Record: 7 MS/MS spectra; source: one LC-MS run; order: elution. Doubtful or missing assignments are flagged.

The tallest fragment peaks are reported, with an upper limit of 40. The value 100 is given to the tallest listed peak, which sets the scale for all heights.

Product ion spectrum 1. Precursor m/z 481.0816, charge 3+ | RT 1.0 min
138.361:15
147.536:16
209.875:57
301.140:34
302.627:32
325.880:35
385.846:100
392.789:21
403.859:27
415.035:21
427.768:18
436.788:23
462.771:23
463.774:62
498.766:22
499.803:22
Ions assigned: none
Assignment: unidentified

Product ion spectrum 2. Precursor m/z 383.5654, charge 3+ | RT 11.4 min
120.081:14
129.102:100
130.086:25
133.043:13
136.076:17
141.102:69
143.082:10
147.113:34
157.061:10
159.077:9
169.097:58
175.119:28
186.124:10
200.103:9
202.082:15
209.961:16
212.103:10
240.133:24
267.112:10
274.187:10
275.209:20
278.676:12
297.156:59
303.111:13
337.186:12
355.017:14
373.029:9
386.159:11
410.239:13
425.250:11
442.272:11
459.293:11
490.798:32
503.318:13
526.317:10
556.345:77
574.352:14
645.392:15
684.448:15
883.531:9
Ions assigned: none
Assignment: unassigned

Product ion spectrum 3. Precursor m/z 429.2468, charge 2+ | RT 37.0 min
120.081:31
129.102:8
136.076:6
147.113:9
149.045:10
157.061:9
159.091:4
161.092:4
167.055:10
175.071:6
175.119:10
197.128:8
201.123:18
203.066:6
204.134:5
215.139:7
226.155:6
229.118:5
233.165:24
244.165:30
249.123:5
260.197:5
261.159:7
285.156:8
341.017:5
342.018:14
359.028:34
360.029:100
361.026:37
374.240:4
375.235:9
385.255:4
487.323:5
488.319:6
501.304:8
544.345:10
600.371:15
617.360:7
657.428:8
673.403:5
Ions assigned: none
Assignment: no peptide assigned

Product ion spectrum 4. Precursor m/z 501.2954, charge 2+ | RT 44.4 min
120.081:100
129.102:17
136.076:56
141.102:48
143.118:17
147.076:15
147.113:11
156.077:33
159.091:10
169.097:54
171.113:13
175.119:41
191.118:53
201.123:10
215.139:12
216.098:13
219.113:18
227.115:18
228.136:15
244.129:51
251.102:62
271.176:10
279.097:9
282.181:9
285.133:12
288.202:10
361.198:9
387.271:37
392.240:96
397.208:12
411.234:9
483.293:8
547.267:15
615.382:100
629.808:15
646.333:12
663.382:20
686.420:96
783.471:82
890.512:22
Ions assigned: none
Assignment: none found

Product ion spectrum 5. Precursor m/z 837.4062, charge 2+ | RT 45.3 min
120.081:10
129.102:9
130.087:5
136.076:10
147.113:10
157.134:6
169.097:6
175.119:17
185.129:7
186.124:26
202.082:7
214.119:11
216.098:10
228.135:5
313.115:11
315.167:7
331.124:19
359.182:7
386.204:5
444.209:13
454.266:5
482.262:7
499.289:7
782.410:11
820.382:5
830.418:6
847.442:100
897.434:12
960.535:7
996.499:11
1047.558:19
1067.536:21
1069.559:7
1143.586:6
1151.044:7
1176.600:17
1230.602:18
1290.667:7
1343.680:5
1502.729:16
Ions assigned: none
Assignment: no peptide assigned

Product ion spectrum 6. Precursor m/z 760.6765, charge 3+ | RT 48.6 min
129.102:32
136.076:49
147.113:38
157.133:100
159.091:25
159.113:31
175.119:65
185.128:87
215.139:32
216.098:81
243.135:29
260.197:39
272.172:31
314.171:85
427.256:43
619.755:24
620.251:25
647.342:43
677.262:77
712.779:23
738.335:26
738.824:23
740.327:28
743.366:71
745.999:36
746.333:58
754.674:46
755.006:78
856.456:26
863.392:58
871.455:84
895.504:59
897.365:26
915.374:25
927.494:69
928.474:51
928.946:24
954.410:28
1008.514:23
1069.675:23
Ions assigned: none
Assignment: unidentified

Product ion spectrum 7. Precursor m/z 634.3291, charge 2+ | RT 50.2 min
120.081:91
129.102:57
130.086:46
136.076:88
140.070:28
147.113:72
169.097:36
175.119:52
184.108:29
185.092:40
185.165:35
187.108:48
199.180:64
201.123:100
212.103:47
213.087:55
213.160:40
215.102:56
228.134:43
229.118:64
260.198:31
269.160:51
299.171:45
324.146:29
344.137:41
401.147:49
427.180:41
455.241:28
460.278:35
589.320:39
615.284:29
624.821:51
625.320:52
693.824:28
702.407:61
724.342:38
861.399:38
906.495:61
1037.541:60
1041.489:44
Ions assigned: none
Assignment: none found

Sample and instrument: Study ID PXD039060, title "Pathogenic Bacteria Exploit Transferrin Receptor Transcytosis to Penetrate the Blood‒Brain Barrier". This one is from Homo sapiens. Sample details: strain: HBMEC (human brain microvascular endothelial cells). Digest: trypsin. Fragmentation: HCD; instrument: Q Exactive HF.